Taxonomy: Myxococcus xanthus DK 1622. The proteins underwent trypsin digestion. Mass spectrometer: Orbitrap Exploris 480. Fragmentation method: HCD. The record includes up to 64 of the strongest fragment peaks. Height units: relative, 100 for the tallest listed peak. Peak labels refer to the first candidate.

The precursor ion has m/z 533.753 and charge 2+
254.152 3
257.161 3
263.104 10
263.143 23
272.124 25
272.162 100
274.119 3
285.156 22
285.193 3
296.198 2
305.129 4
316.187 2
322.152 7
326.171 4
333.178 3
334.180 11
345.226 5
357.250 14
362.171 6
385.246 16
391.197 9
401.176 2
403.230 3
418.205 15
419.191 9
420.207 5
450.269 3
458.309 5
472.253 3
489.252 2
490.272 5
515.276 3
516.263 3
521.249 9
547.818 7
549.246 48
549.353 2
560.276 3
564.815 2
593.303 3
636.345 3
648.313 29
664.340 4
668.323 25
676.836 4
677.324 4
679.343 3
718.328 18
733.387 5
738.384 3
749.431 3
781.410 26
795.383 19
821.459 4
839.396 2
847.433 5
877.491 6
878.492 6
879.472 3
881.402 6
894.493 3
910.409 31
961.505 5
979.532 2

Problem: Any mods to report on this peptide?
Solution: Modifications to report: none.

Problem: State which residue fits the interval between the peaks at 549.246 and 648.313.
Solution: For a gap of 99.067, the match is valine (V), with residue mass 99.068.

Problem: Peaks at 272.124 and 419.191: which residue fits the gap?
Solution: The gap comes to 147.067. The residue that fits is phenylalanine (F), residue mass 147.068.

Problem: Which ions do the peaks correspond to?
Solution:
y5	549.246
y8	910.409
y6	648.313
b3	272.124
y7	795.383
y4	418.205
a4	391.197
b4	419.191
internal-VDF	362.171

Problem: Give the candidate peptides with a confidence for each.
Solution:
- GVDFVMGDAR (prob. 99%)